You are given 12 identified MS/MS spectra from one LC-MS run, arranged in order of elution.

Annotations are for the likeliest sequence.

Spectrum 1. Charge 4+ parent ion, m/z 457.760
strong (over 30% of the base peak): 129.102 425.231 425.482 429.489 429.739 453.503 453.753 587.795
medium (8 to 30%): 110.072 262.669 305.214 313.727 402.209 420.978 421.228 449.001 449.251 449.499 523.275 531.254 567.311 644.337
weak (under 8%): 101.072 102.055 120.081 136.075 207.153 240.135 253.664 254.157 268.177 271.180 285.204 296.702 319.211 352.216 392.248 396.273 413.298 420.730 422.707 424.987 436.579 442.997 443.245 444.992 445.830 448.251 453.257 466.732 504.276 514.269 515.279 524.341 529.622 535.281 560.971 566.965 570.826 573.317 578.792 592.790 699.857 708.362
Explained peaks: 504.276 y4+, 523.275 y8++, 587.795 y9++, 644.337 y10++, 708.362 y11++, 515.279 y12+++, 567.311 y13+++, 285.204 b2+, 413.298 b3+, 207.153 b3++, 271.180 b4++, 392.248 b6++, 514.269 b12+++, 578.792 y9-H2O++, 699.857 y11-NH3++, 268.177 b2-NH3+, 396.273 b3-NH3+, 262.669 b4-NH3++, 319.211 b5-NH3++, 448.251 b7-NH3++, 453.257 prec-H2O++++, 453.503 prec-NH3++++, 101.072 immonium Q, 102.055 immonium E, 453.753 prec-NH3++++ 13C
Peptide call: KRKQLEEQRQSERL (prob. 99%)

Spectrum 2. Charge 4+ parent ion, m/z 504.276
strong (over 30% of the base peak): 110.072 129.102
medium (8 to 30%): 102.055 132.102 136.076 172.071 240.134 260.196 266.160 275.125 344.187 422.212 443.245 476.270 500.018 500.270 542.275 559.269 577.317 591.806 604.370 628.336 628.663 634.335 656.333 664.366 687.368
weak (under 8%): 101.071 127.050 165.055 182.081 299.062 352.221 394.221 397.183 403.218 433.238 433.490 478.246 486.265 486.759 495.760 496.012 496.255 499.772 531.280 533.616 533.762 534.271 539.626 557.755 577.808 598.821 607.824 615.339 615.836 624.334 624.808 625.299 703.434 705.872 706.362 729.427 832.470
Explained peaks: 132.102 y1+, 260.196 y2+, 476.270 y4+, 604.370 y5+, 703.434 y6+, 352.221 y6++, 832.470 y7+, 615.836 y12++, 664.366 y13++, 443.245 y13+++, 577.317 y16+++, 433.238 y16++++, 172.071 b2+, 422.212 b4+, 559.269 b5+, 687.368 b6+, 344.187 b6++, 478.246 b10++, 542.275 b11++, 591.806 b12++, 656.333 b13++, 705.872 b14++, 628.336 b18+++, 533.762 b11-NH3++, 394.221 a4+, 531.280 a5+, 499.772 prec-H2O++++, 500.018 prec-NH3++++, 266.160 internal HK, 275.125 internal HH, 397.183 internal PGGGQ, 403.218 internal HHK, 496.255 internal PGGGQV, 500.270 internal HHKP, 101.071 immonium Q, 102.055 immonium E, 110.072 immonium H, 433.490 y16++++ 13C
Peptide call: GNIHHKPGGGQVEVKSEKL (prob. 99%)

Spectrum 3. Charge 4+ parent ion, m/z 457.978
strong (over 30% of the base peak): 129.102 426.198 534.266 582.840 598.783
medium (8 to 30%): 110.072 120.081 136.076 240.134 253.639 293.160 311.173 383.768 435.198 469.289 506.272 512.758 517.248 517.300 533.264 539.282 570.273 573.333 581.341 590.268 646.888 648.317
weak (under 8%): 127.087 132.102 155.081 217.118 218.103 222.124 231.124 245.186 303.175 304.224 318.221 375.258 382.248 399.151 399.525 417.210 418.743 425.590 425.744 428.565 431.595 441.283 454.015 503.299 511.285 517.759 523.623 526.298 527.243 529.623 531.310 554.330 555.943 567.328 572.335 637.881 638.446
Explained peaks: 512.758 y8++, 570.273 y9++, 598.783 y10++, 399.525 y10+++, 648.317 y11++, 555.943 y14+++, 417.210 y14++++, 435.198 b3+, 218.103 b3++, 534.266 b4+, 590.268 y10-NH3++, 506.272 a4+, 136.076 immonium Y
Peptide call: YRDVVGDKNRARGC(cam)Y (prob. 90%)

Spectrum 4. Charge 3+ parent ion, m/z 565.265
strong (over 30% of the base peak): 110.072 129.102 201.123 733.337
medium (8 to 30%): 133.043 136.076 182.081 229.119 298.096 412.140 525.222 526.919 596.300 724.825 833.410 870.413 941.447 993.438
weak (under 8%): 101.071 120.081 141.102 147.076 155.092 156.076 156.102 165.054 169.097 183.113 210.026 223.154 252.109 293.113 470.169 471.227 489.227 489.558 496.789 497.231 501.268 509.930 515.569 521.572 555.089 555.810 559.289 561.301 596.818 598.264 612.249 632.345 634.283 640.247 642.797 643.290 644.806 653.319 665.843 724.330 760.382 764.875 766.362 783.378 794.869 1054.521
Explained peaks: 182.081 y1+, 470.169 y3+, 598.264 y4+, 783.378 y6+, 870.413 y7+, 941.447 y8+, 471.227 y8++, 1054.521 y9+, 596.300 y10++, 653.319 y11++, 733.337 y12++, 489.227 y12+++, 526.919 y13+++, 229.119 b2+, 640.247 b5+, 293.113 y2-NH3+, 766.362 y6-NH3+, 644.806 y11-NH3++, 724.330 y12-H2O++, 724.825 y12-NH3++, 201.123 a2+, 252.109 internal NH, 412.140 internal C(cam)NH, 525.222 internal LC(cam)NH, 101.071 immonium Q, 110.072 immonium H, 133.043 immonium C(cam), 136.076 immonium Y, 489.558 y12+++ 13C
Peptide call: DLC(cam)NHIASGKKC(cam)QY (prob. 99%)

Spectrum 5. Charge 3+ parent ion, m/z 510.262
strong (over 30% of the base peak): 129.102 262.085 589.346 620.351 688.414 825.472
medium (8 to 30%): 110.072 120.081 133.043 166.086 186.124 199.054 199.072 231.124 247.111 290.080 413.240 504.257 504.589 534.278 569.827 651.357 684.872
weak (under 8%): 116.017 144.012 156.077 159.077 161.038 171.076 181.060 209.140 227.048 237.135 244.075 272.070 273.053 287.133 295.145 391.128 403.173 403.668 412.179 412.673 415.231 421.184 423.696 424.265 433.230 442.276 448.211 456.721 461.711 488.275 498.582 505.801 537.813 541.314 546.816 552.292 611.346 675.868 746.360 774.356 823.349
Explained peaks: 166.086 y1+, 589.346 y5+, 688.414 y6+, 825.472 y7+, 413.240 y7++, 505.801 y9++, 541.314 y10++, 569.827 y11++, 620.351 y12++, 684.872 y13++, 290.080 b2+, 391.128 b3+, 421.184 b8++, 611.346 y12-H2O++, 675.868 y13-H2O++, 272.070 b2-H2O+, 823.349 b8-H2O+, 412.179 b8-H2O++, 412.673 b8-NH3++, 461.711 b9-H2O++, 133.043 a1+, 262.085 a2+, 504.257 prec-H2O+++, 504.589 prec-NH3+++, 159.077 internal TG, 186.124 internal GK, 209.140 internal HV-CO, 237.135 internal HV, 287.133 internal TGAG, 424.265 internal VPRA, 110.072 immonium H, 120.081 immonium F
Peptide call: C(cam)ETGAGKHVPRAVF (prob. 99%)

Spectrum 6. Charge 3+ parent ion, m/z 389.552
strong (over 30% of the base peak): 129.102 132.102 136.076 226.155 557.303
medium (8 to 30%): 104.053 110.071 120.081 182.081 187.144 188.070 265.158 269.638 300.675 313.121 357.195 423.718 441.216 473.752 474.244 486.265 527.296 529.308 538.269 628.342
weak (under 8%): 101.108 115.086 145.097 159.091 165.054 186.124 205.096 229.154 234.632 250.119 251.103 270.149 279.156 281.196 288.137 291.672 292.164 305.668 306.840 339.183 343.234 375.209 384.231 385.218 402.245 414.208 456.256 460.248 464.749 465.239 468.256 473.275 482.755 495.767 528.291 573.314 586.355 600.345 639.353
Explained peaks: 132.102 y1+, 343.234 b3+, 586.355 b5+, 375.209 b6++, 482.755 b8++, 460.248 y8-H2O++, 423.718 b7-NH3++, 473.752 b8-H2O++, 474.244 b8-NH3++, 101.108 a1+, 136.076 immonium Y
Peptide call: KTLKDYNTAL (prob. 98%)

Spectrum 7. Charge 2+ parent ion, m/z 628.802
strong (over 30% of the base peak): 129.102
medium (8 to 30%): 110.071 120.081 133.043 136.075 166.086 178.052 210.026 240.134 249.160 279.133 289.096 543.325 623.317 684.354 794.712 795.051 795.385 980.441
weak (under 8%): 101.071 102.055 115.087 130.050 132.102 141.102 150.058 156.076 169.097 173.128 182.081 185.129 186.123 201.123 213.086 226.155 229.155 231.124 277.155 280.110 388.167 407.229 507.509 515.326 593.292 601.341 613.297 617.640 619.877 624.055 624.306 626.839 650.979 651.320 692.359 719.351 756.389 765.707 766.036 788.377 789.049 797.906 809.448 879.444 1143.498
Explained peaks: 182.081 y1+, 279.133 y2+, 407.229 y3+, 593.292 y5+, 692.359 y6+, 980.441 y8+, 277.155 b2+, 249.160 a2+, 101.071 immonium Q, 102.055 immonium E, 133.043 immonium C(cam), 136.075 immonium Y
Peptide call: IYC(cam)QVGEKPY (prob. 99%)

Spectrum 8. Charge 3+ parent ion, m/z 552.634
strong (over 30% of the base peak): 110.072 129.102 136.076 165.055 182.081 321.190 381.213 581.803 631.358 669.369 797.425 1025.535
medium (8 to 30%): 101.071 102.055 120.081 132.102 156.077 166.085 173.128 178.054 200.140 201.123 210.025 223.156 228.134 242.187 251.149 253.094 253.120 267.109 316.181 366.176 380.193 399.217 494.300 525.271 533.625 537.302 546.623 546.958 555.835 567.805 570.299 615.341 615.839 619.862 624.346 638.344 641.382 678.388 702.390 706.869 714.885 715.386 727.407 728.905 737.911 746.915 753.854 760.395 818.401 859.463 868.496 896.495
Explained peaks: 182.081 y1+, 253.120 y2+, 381.213 y3+, 494.300 y4+, 631.358 y5+, 316.181 y5++, 760.395 y6+, 859.463 y7+, 714.885 y12++, 533.625 y14+++, 228.134 b3+, 570.299 b6+, 669.369 b7+, 797.425 b8+, 399.217 b8++, 896.495 b9+, 1025.535 b10+, 581.803 b11++, 638.344 b12++, 702.390 b13++, 737.911 b14++, 728.905 b14-H2O++, 200.140 a3+, 868.496 a9+, 546.958 prec-NH3+++, 223.156 internal HI-CO, 242.187 internal IK, 251.149 internal HI, 267.109 internal EH, 366.176 internal VEH, 380.193 internal EHI, 101.071 immonium Q, 102.055 immonium E, 110.072 immonium H, 136.076 immonium Y, 715.386 y12++ 13C
Peptide call: GGLGREVQVEHIKAY (prob. 99%)

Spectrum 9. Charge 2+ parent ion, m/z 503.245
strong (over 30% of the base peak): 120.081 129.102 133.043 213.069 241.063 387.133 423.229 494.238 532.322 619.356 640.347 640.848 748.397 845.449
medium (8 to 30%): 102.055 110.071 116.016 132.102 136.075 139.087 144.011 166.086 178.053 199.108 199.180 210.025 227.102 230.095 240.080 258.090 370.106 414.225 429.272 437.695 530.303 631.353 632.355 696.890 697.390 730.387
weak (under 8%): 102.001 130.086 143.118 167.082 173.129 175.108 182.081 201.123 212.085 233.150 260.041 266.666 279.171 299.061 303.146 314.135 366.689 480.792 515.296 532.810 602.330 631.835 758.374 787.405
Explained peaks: 132.102 y1+, 279.171 y2+, 532.322 y4+, 266.666 y4++, 619.356 y5+, 748.397 y6+, 845.449 y7+, 423.229 y7++, 258.090 b2+, 387.133 b3+, 437.695 b7++, 515.296 y4-NH3+, 602.330 y5-NH3+, 730.387 y6-H2O+, 414.225 y7-H2O++, 240.080 b2-H2O+, 133.043 a1+, 230.095 a2+, 494.238 prec-H2O++, 199.108 internal PE-CO, 227.102 internal PE, 314.135 internal PES, 102.055 immonium E, 120.081 immonium F
Peptide call: C(cam)PESPRFL (prob. 99%)

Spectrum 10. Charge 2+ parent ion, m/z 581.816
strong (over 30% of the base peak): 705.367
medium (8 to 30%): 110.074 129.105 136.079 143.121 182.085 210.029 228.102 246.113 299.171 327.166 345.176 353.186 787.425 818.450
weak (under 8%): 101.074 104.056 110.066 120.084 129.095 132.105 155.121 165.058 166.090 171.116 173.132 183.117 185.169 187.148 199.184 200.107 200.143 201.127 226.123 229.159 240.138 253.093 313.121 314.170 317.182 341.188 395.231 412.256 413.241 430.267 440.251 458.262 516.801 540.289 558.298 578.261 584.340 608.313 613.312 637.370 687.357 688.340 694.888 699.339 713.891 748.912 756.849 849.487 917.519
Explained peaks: 608.313 y5+, 705.367 y6+, 353.186 y6++, 818.450 y7+, 917.519 y8+, 345.176 b4+, 458.262 b5+, 687.357 y6-H2O+, 688.340 y6-NH3+, 327.166 b4-H2O+, 440.251 b5-H2O+, 317.182 a4+, 430.267 a5+, 540.289 internal PSAQR
Peptide call: SGTVLPSAQRF (prob. 90%)

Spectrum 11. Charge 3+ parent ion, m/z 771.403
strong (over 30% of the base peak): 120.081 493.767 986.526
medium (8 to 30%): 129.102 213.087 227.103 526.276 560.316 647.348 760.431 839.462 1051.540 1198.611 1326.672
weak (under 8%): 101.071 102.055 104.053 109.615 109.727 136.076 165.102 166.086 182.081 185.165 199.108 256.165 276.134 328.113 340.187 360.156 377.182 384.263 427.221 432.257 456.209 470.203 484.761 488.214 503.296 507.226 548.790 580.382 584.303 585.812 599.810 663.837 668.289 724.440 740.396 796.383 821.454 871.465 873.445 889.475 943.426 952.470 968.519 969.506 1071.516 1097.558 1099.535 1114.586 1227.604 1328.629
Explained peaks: 432.257 y4+, 503.296 y5+, 560.316 y6+, 647.348 y7+, 760.431 y8+, 889.475 y9+, 986.526 y10+, 493.767 y10++, 1114.586 y11+, 256.165 b3+, 384.263 b4+, 580.382 b6+, 724.440 b8+, 839.462 b9+, 1051.540 b11+, 526.276 b11++, 1198.611 b12+, 599.810 b12++, 1326.672 b13+, 663.837 b13++, 871.465 y9-H2O+, 968.519 y10-H2O+, 969.506 y10-NH3+, 484.761 y10-H2O++, 1097.558 y11-NH3+, 548.790 y11-H2O++, 821.454 b9-H2O+, 129.102 a2+, 199.108 internal PE-CO, 213.087 internal DP, 227.103 internal PE, 276.134 internal FQ, 328.113 internal DPD, 340.187 internal PEL, 360.156 internal PDF, 427.221 internal PELS, 456.209 internal PVGSD, 488.214 internal PDFQ, 101.071 immonium Q, 102.055 immonium E, 120.081 immonium F
Peptide call: VGVKPVGSDPDFQPELSGAGSRL (prob. 99%)

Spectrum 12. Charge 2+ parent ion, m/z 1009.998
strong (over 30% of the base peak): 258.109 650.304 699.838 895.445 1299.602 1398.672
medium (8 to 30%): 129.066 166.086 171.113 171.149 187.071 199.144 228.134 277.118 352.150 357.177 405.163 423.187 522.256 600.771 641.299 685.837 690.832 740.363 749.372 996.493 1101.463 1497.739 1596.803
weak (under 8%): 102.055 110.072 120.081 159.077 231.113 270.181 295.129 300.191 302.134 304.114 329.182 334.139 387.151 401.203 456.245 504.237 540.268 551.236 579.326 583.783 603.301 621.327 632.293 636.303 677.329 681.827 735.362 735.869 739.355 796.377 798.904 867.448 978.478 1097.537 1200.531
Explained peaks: 166.086 y1+, 295.129 y2+, 352.150 y3+, 423.187 y4+, 522.256 y5+, 621.327 y6+, 199.144 b2+, 300.191 b3+, 579.326 b6+, 739.355 b7+, 796.377 b8+, 895.445 b9+, 996.493 b10+, 1097.537 b11+, 1299.602 b13+, 650.304 b13++, 1398.672 b14+, 699.838 b14++, 1497.739 b15+, 749.372 b15++, 1596.803 b16+, 798.904 b16++, 277.118 y2-H2O+, 334.139 y3-H2O+, 978.478 b10-H2O+, 540.268 b11-H2O++, 583.783 b12-H2O++, 641.299 b13-H2O++, 690.832 b14-H2O++, 740.363 b15-H2O++, 171.149 a2+, 867.448 a9+, 129.066 internal AG, 159.077 internal GE-CO, 171.113 internal VA, 187.071 internal GE, 228.134 internal VAG, 258.109 internal AGE, 270.181 internal VVA, 302.134 internal SDV, 304.114 internal TSD, 357.177 internal VAGE, 401.203 internal SDVV, 405.163 internal TTSD, 102.055 immonium E, 110.072 immonium H, 120.081 immonium F
Peptide call: VVTAAHC(cam)GVTTSDVVVAGEF (prob. 99%)

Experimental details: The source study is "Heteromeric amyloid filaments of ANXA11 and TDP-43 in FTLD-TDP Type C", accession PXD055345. Sample origin: Homo sapiens. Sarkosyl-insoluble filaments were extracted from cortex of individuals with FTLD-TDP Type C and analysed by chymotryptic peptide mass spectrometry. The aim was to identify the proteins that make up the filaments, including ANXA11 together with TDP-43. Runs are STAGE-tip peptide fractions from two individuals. The digest was prepared with chymotrypsin. Note that the data were acquired on Q Exactive Plus with HCD fragmentation.